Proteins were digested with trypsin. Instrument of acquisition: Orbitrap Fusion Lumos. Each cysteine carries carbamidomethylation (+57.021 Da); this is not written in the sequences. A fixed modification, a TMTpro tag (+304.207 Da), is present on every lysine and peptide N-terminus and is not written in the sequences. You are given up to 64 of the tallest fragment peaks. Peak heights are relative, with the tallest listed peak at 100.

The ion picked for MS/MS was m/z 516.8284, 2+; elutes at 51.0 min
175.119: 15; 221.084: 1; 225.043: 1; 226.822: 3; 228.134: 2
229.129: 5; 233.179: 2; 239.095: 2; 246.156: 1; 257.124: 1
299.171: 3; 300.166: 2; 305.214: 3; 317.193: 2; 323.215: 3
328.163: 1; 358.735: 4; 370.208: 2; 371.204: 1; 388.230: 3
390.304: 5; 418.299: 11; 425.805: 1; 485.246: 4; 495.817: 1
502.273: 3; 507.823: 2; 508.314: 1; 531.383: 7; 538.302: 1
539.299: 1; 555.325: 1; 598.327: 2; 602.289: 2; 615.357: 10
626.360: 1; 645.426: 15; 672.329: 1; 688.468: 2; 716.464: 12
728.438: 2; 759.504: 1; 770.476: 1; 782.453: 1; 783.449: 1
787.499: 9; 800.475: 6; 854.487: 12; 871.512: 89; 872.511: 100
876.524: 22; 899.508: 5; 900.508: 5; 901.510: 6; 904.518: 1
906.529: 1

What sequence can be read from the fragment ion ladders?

With a charge of 2+, the precursor at m/z 516.8284 amounts to 1031.642 Da as a neutral molecule.

Stepping through the y ions from the C-terminus, beginning from water plus a proton (19.018):
y1 175.119: +156.101 = R
y2 246.156: +71.037 = A
y3 317.193: +71.037 = A
y4 388.230: +71.037 = A
y5 502.273: +114.043 = N
y6 615.357: +113.084 = L/I
What is left from the last y ion to MH+: 417.29 = L/I with the terminal +304.21

b series, read from the N-terminus, starting from a proton (1.007):
b1 418.299: +417.292 = L/I with the terminal +304.21
b2 531.383: +113.084 = L/I
b3 645.426: +114.043 = N
b4 716.464: +71.038 = A
b5 787.499: +71.035 = A
(MH+ - H2O) less the final b ion: 227.14 = perhaps A + R, or L/I + N, or Q + V (order unknown)

The assignment is ILNAAAR, and calculation gives its mass as 1031.641 Da. The masses do not tell L from I, so that choice is not read from the ladders.

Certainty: 99%
Identified fragments: 175.12: y1, 229.13: y2-NH3, 246.16: y2, 257.12: int NAA, 299.17: int LNA, 300.17: y3-NH3, 305.21: tag ion, 317.19: y3, 328.16: int NAAA, 370.21: int LNAA, 371.20: y4-NH3, 388.23: y4, 390.30: a1, 418.30: b1, 485.25: y5-NH3, 502.27: y5, 507.82: prec-H2O(2+), 508.31: prec-NH3(2+), 531.38: b2, 598.33: y6-NH3, 615.36: y6, 645.43: b3, 688.47: a4, 716.46: b4, 759.50: a5, 770.48: b5-NH3, 787.50: b5